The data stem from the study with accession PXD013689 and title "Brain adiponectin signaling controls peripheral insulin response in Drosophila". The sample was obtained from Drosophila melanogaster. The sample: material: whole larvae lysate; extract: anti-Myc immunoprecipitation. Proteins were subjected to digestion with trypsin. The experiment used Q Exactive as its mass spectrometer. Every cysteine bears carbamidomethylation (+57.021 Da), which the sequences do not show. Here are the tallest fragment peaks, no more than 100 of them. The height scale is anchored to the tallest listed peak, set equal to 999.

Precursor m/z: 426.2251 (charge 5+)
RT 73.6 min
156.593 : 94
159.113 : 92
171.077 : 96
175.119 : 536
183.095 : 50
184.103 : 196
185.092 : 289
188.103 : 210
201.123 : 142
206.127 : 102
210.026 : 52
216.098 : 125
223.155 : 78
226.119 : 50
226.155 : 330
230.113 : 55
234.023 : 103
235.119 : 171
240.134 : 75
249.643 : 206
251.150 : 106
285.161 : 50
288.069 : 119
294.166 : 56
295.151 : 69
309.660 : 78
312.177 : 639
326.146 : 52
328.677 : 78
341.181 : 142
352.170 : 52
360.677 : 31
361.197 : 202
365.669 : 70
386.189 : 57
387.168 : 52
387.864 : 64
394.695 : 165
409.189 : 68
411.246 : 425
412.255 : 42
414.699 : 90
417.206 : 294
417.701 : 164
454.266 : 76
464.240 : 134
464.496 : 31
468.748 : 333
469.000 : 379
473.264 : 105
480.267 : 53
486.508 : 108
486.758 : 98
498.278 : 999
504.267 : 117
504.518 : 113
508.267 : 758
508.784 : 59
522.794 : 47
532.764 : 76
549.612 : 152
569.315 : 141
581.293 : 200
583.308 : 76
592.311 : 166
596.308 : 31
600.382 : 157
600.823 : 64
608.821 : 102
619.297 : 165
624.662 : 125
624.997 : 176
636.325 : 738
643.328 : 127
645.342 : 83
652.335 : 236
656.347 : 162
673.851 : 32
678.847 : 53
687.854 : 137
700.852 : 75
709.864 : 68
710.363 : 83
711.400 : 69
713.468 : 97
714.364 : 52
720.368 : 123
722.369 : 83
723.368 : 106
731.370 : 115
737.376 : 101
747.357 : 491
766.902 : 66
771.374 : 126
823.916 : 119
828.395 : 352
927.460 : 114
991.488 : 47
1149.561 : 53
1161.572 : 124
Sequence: (ac)-AAAPKDIEKPHVGDSASVHR (confidence 0.99)
Modified residues: acetylation on the N-terminus
Chemical formula: C91H147N29O30
Calculated monoisotopic mass: 2126.0869 Da
Precursor mass error: +1.1 ppm
Explained intensity: 48%
Bond coverage: 18 of 19
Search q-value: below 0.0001
Taxon: Drosophila melanogaster
Measured neutral mass: 2126.089 Da
Order not fixed by the main ion series: A1-A2
Peaks accounted for:
ion	m/z
y4	498.278
y2	312.177
y1	175.119
y3	411.246
y8	828.395
internal-PK	226.155
b2	185.092
y4(2+)	249.643
y11(2+)	581.293
y17(3+) iso1	624.997
internal-PH	235.119
y16(3+)	592.311
y6	656.347
y15(3+)	549.612
internal-PKD	341.181
y5	569.315
y9(2+)	464.240
y7	771.374
y17(3+)	624.662
y11	1161.572
y15(2+)	823.916
y9	927.460
y3(2+)	206.127
y2(2+)	156.593
y8(2+)	414.699
y12(2+)	645.342
y13(2+) iso1	710.363
y6(2+)	328.677
internal-PKDI	454.266
internal-PKDIE	583.308
y10(2+)	532.764
internal-AAP	240.134
y13-18(2+)	700.852
internal-PKDIEK	711.400
y2-17	295.151
y13(2+)	709.864
y11(3+)	387.864
b11(2+)	600.823
y7(2+)	386.189
y2-18	294.166
y4-18	480.267
y5(2+)	285.161
b6	596.308